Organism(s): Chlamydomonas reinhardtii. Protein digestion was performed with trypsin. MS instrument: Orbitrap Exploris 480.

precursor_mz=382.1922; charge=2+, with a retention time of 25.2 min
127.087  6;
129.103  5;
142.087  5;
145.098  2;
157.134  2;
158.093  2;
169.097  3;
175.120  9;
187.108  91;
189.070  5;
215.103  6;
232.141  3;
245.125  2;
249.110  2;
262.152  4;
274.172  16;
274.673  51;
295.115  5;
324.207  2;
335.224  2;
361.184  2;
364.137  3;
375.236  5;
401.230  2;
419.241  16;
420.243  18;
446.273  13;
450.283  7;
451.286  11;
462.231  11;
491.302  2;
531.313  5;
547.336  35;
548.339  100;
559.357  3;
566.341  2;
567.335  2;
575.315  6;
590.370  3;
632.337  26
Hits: {"MGLTEGR": "strong"}
Formula: C30H54N10O11S
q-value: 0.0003
Protein match: NAD(P)-binding domain-containing protein (CHLRE_06g274650v5, A0A2K3DNJ3)
Residues: 153-159
Measured neutral mass: 762.370 Da
Stretches of unproven order: none
Explained peaks:
127.087  6 ?;
129.103  5 ?;
142.087  5 ?;
145.098  2 ?;
157.134  2 ?;
158.093  2 y(1)-NH3;
169.097  3 ?;
175.120  9 y(1);
187.108  91 ?;
189.070  5 b(2);
215.103  6 ?;
232.141  3 y(2);
245.125  2 ?;
249.110  2 ?;
262.152  4 ?;
274.172  16 ?;
274.673  51 ?;
295.115  5 ?;
324.207  2 ?;
335.224  2 ?;
361.184  2 y(3);
364.137  3 ?;
375.236  5 ?;
401.230  2 ?;
419.241  16 ?;
420.243  18 ?;
446.273  13 ?;
450.283  7 ?;
451.286  11 ?;
462.231  11 y(4);
491.302  2 ?;
531.313  5 ?;
547.336  35 ?;
548.339  100 ?;
559.357  3 ?;
566.341  2 ?;
567.335  2 ?;
575.315  6 y(5);
590.370  3 ?;
632.337  26 y(6)